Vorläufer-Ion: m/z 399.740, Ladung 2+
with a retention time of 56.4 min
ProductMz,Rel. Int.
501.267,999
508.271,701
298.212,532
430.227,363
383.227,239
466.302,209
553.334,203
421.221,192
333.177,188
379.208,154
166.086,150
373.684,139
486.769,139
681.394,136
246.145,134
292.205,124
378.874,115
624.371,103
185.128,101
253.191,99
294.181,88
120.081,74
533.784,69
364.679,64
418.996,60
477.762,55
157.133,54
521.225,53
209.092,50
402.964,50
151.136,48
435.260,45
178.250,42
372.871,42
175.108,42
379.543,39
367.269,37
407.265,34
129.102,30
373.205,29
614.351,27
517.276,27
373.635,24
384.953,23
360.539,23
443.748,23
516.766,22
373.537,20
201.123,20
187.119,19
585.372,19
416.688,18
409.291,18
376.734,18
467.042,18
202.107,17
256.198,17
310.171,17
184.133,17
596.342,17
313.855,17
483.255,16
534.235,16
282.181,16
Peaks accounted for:
501.267,y6
298.212,b3
466.302,b5
553.334,b6
333.177,y4
681.394,b8
246.145,y3
624.371,b7
185.128,b2
157.133,a2
175.108,y2
614.351,y7
596.342,y7-18
483.255,y6-18
282.181,internal-LPA
Candidate: ALLPASAGV, high, 99%
PTMs: none; Elemental formula: C36H63N9O11; Theoretical neutral mass: 797.4647 Da; Intensity explained: 43%; Bond coverage: 6 of 8; From protein: Large ribosomal subunit protein uL16m (MRPL16, Q9NX20); Organism: Homo sapiens; Residues the ladder does not order: A1-L2, P4-A5

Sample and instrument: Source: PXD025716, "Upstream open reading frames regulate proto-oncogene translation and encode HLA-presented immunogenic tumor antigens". Sample species: Homo sapiens. HLA class I immunoaffinity purification with pan-HLA antibody W6/32 from CD34-enriched progenitor cells; peptides separated on 25 cm PepMap nano-LC column, 90 min gradient, Orbitrap Fusion Lumos, data-dependent top-speed CID, m/z 400–650. Sample conditions: material: CD34-enriched hematopoietic progenitor cells from mobilized blood; clinical group: benign (no hematological malignancy); extract: HLA class I peptides (W6/32 immunoaffinity); method: nano-LC-MS/MS, Orbitrap Fusion Lumos, CID, positive. No protease digestion was performed before the peptides were measured. Tandem mass spectra were obtained by CID.